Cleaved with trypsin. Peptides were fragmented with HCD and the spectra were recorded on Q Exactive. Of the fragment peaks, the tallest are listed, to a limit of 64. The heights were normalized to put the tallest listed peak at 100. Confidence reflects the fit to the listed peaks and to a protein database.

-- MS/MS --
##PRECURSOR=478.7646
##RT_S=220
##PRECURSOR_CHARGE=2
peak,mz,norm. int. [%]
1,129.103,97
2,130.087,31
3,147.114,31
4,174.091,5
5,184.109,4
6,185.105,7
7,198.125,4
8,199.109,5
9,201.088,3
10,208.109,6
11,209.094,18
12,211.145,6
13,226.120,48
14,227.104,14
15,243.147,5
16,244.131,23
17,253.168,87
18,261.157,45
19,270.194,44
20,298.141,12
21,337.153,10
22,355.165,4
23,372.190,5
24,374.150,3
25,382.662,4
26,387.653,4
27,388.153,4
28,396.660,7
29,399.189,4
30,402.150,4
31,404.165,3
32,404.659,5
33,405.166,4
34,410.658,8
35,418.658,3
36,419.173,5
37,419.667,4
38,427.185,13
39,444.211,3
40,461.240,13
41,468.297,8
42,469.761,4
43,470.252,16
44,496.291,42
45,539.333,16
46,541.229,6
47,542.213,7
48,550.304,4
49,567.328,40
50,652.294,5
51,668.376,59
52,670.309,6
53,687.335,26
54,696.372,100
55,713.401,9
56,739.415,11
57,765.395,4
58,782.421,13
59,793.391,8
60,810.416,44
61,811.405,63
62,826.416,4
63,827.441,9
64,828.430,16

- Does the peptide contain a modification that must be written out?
  No reportable modification.

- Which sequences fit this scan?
  IRPEAENK
Posterior probability: 0.99
Also possible: none

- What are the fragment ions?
  y1 +K (147.114), y2 +N (261.157), y4 +AE (461.240), y6 +PE (687.335), b2 +IR (270.194), b4 +PE (496.291), b5 +A (567.328), b6 +E (696.372), b7 +N (810.416), y1-H2O (129.103), y1-NH3 (130.087), y2-H2O (243.147), y2-NH3 (244.131), y3-H2O (372.190), y4-NH3 (444.211), y6-NH3 (670.309), y7-NH3 (826.416), b2-NH3 (253.168), b5-NH3 (550.304), b7-NH3 (793.391), a4 (468.297), a5 (539.333), a6 (668.376), a7 (782.421), precursor-H2O(2+) (469.761), precursor-NH3(2+) (470.252), PE-CO internal (199.109), EA internal (201.088), PE-H2O internal (209.094), PE internal (227.104), PEA internal (298.141), PEAE internal (427.185), PEAEN internal (541.229)

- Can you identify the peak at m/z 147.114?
  Peak at m/z 147.114, assigned y1: the last residue (K), charge 1+.

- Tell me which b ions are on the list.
  b2, b4, b5, b6 and b7.